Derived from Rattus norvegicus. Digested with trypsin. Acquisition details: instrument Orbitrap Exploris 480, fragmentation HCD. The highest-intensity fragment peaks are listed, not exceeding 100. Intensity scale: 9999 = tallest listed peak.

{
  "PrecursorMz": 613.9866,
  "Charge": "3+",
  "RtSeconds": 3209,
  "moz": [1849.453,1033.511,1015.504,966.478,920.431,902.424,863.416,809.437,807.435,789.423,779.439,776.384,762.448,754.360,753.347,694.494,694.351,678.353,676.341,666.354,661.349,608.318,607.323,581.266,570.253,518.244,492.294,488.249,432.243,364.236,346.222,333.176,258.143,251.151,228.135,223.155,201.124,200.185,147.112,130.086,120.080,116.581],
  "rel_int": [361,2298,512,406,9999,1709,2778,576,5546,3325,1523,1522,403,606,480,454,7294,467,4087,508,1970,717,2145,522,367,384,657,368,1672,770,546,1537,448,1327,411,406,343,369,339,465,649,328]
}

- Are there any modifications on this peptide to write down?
  Modifications to report: none.

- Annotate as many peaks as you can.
  y1 +K (147.112) | y3 +GE (333.176) | y4 +V (432.243) | y6 +TQ (661.349) | y7 +D (776.384) | y8 +S (863.416) | y9 +G (920.431) | y10 +I (1033.511) | b2 +HL (251.151) | b3 +I (364.236) | b5 +GA (492.294) | b6 +D (607.323) | b7 +S (694.351) | b8 +L (807.435) | y1-NH3 (130.086) | y2-H2O (258.143) | y9-H2O (902.424) | y10-H2O (1015.504) | b3-H2O (346.222) | b7-H2O (676.341) | b8-H2O (789.423) | a2 (223.155) | a7 (666.354) | a8 (779.439) | p-NH3+++ (608.318) | SL internal (201.124) | QV internal (228.135)

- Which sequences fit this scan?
  HLIGADSLIGSDTQVGEK
Probability correct: 0.99

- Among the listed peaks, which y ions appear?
  y1, y3, y4, y6, y7, y8, y9 and y10.